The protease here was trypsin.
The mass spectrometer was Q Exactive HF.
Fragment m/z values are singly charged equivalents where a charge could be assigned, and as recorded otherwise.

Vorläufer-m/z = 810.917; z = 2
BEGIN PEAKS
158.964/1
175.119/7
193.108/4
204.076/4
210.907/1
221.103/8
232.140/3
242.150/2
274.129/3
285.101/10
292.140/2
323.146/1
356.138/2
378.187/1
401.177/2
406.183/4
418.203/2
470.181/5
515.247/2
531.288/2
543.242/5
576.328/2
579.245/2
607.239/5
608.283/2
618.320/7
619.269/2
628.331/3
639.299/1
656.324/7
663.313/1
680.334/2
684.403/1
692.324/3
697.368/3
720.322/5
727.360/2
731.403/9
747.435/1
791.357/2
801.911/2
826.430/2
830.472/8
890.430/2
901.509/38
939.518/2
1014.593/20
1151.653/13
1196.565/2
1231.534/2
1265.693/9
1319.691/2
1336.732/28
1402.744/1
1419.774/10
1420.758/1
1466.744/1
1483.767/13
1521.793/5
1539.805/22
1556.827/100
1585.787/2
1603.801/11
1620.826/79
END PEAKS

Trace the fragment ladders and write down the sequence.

The 2+ precursor at m/z 810.917 corresponds to a neutral mass of 1619.819 Da.

y ions, from the C-terminus, starting at water plus a proton (19.018):
y1 175.119: +156.101 = R
y3 418.203: +243.084 = possibly D + Q, or E + N, or G + W
y4 531.288: +113.085 = L/I
y5 618.320: +87.032 = S
y6 731.403: +113.083 = L/I
y7 830.472: +99.069 = V
y8 901.509: +71.037 = A
y9 1014.593: +113.084 = L/I
y10 1151.653: +137.060 = H
y11 1265.693: +114.040 = N
y12 1336.732: +71.039 = A
y13 1483.767: +147.035 = M(+15.99)
MH+ exceeds the last y ion by 137.06, corresponding to H

We read the b series from the N-terminus, starting from a proton (1.007):
b2 285.101: +284.094 = possibly H + M(+15.99)
b3 356.138: +71.037 = A
b4 470.181: +114.043 = N
b5 607.239: +137.058 = H
b6 720.322: +113.083 = L/I
b7 791.357: +71.035 = A
b8 890.430: +99.073 = V

Combined: HM(ox)ANHLAVLSL{243.084}R. These steps give only the mass of each gap. Any L could be I.

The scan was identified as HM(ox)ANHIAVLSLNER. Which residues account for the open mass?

The gap of 243.084 is NE, calculated 243.086.
Its calculated mass is 1619.820 Da, and the precursor gives 1619.819.

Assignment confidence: high, 99%
Annotated peaks: 175.119 -> y1 | 221.103 -> b2-CH4SO | 285.101 -> b2 | 292.140 -> b3-CH4SO | 323.146 -> internal ANH | 356.138 -> b3 | 401.177 -> y3-NH3 | 406.183 -> b4-CH4SO | 418.203 -> y3 | 470.181 -> b4 | 531.288 -> y4 | 543.242 -> b5-CH4SO | 576.328 -> y10²⁺ | 579.245 -> a5 | 607.239 -> b5 | 618.320 -> y5 | 656.324 -> b6-CH4SO | 692.324 -> a6 | 720.322 -> b6 | 727.360 -> b7-CH4SO | 731.403 -> y6 | 791.357 -> b7 | 801.911 -> precursor-H2O²⁺ | 826.430 -> b8-CH4SO | 830.472 -> y7 | 890.430 -> b8 | 901.509 -> y8 | 939.518 -> b9-CH4SO | 1014.593 -> y9 | 1151.653 -> y10 | 1265.693 -> y11 | 1336.732 -> y12 | 1419.774 -> y13-CH4SO | 1466.744 -> y13-NH3 | 1483.767 -> y13 | 1620.826 -> precursor